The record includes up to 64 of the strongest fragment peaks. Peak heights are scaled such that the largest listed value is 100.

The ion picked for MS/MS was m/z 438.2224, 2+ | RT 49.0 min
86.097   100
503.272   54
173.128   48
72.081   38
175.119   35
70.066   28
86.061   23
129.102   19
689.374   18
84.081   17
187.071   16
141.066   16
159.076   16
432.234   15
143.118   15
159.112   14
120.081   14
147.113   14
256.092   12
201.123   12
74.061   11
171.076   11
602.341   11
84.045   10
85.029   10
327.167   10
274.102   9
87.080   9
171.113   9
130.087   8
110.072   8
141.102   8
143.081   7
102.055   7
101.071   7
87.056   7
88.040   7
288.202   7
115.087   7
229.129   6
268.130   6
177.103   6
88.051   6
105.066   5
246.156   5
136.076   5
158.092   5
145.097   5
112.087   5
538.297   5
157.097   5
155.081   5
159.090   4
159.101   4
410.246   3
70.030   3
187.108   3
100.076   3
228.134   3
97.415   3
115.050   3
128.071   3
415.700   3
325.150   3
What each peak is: 503.272 -> y4, 72.081 -> immonium V, 175.119 -> y1, 689.374 -> y6, 187.071 -> b2, 159.076 -> a2, 432.234 -> y3, 256.092 -> b3-H2O, 602.341 -> y5, 274.102 -> b3, 88.040 -> immonium D, 229.129 -> y2-NH3, 246.156 -> y2, 158.092 -> y1-NH3, 112.087 -> immonium R-NH3, 159.090 -> immonium W
Putative peptide: ADSVAWAR, 99%
Modified residues: none
Formula: C38H58N12O12
Calculated mass: 874.4297 Da
Precursor error: +0.6 ppm
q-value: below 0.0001
Source protein: Sushi domain-containing protein 2 (Susd2, Q9DBX3)
Location: 280-287
Measured neutral mass: 874.430 Da

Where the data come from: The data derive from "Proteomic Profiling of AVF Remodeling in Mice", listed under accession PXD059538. The sample was taken from Mus musculus. Sample details: material: inferior vena cava tissue; time: postoperative day 7. Proteolysis: trypsin. Instrument | Q Exactive HF.